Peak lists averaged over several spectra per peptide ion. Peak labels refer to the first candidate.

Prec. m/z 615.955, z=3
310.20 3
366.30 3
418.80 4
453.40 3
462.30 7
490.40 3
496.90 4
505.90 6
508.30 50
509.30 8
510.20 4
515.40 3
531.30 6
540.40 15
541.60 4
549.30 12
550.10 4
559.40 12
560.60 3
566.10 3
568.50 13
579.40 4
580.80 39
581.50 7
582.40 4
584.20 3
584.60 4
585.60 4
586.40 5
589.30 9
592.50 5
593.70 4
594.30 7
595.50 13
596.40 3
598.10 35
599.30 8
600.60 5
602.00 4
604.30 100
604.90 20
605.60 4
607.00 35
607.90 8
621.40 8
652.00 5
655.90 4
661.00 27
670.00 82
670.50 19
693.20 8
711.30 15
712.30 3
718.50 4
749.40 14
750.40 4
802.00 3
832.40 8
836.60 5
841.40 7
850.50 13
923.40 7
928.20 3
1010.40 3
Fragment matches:
  310.20 y2 +YK
  508.30 y4 +PT
  621.40 y5 +L
  749.40 y6 +Q
  836.60 y7 +S
  568.50 y10^2 +PDS
  711.30 b6
  1010.40 b9 +PDS
  505.90 b9^2
  549.30 b10^2 +S
  670.00 b12^2 +QL
  718.50 b13^2 +P
  850.50 b15^2 +TY
  559.40 y10-18^2
  540.40 b10-18^2
  661.00 b12-18^2
  604.30 b11-18^2 or y5-17
  509.30 y4 isotope
  712.30 b6 isotope
  750.40 y6 isotope
Best hit: EDHTLDPDSSQLPTYK, 99%
Modified residues: none
Formula: C79H120N20O31
Theoretical neutral mass: 1844.8428 Da

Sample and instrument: The biological source of the sample is Schizosaccharomyces pombe. Fragmentation mode: CID. The fragment scans are low resolution (about ±0.5 m/z).